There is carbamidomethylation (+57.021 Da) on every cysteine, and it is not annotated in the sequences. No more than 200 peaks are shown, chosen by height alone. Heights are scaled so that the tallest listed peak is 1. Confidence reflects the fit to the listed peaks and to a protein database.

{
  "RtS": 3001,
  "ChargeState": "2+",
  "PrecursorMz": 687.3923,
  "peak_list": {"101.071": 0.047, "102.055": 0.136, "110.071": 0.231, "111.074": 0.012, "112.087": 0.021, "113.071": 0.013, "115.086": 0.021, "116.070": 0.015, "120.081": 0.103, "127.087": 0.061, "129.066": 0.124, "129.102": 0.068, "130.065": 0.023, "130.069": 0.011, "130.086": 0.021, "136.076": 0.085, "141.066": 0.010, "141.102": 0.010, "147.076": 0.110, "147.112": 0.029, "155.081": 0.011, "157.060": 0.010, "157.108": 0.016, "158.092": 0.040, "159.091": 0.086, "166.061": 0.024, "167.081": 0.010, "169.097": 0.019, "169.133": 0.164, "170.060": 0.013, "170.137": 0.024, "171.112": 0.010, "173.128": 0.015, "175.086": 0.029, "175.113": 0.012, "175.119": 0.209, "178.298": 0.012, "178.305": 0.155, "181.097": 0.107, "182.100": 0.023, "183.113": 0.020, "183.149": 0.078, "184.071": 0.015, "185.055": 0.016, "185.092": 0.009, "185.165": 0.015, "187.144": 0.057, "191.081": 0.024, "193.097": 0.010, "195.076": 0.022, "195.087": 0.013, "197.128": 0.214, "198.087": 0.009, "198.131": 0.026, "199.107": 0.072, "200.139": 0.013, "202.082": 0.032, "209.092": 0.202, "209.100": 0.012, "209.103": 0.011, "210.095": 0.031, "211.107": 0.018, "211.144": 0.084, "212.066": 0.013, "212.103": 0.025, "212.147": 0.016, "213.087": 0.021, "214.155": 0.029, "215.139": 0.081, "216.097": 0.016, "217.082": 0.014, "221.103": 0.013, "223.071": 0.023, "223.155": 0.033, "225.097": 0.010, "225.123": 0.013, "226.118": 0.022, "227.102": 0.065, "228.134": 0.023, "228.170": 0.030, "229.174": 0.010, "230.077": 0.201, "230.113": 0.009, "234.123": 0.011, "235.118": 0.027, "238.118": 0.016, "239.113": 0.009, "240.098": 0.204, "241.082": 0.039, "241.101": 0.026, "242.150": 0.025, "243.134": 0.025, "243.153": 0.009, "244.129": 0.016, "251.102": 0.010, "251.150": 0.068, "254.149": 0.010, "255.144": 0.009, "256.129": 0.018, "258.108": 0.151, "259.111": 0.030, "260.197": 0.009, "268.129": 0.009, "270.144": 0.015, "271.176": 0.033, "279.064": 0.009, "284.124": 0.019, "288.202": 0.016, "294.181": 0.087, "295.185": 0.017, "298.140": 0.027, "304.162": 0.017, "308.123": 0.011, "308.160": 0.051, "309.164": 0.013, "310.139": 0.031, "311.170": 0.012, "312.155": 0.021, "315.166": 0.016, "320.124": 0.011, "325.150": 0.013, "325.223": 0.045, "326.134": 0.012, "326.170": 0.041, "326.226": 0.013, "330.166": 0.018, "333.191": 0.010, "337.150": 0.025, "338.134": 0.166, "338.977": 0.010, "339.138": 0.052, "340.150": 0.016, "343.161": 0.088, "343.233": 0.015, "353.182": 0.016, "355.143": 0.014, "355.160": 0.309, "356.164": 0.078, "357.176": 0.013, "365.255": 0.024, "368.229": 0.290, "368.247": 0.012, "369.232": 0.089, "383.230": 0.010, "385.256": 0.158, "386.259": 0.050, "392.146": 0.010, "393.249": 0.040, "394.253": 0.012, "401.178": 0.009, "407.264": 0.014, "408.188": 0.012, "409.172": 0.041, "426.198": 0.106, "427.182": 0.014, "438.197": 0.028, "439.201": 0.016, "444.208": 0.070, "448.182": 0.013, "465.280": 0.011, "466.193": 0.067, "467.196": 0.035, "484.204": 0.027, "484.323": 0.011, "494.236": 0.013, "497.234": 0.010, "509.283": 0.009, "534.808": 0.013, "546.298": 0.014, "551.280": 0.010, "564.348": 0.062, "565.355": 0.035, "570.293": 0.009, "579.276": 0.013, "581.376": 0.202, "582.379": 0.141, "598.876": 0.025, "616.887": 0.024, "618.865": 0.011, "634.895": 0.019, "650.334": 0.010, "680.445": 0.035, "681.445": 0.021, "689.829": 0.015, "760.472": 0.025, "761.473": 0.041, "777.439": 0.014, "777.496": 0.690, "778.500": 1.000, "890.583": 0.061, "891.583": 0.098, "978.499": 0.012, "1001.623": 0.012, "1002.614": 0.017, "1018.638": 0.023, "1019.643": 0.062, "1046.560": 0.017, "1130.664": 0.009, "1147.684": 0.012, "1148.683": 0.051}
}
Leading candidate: EPEQIPVPVPLR
Confidence: 99%
Mods: none
Mass error: -1.0 ppm
Matched intensity: 38%
From protein: Serine aminopeptidase S33 domain-containing protein (O3P69_006089, A0AAW0U6F5)
Protein positions: 366-377
Organism: Scylla paramamosain
Peak annotations: y1 +R (175.119), y2 +L (288.202), y3 +P (385.256), y4 +V (484.323), y5 +P (581.376), y6 +V (680.445), y7 +P (777.496), y8 +I (890.583), y9 +Q (1018.638), y10 +E (1147.684), b2 +EP (227.102), b4 +EQ (484.204), y1-H2O (157.108), y1-NH3 (158.092), y2-NH3 (271.176), y3-NH3 (368.229), y5-NH3 (564.348), y7-NH3 (760.472), y10-NH3 (1130.664), b2-H2O (209.092), b3-H2O (338.134), b4-H2O (466.193), b5-H2O (579.276), a1 (102.055), a2 (199.107), PVP internal (294.181), PEQ-H2O internal (337.150), PEQ internal (355.160), PVPV internal (393.249), IPVP internal (407.264), imm Q (101.071), imm R-NH3 (112.087), b2-H2O 13C (210.095), PVP internal 13C (295.185), b3-H2O 13C (339.138), PEQ internal 13C (356.164), y3-NH3 13C (369.232), y3 13C (386.259), PVPV internal 13C (394.253), b4-H2O 13C (467.196), y5-NH3 13C (565.355), y5 13C (582.379), y6 13C (681.445)

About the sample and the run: The sample originates from Scylla paramamosain. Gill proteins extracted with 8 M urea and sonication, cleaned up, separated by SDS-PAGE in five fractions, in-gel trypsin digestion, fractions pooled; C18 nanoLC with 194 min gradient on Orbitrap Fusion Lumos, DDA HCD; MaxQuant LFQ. Cleavage enzyme: trypsin. Spectra from Orbitrap Fusion Lumos, fragmentation method HCD.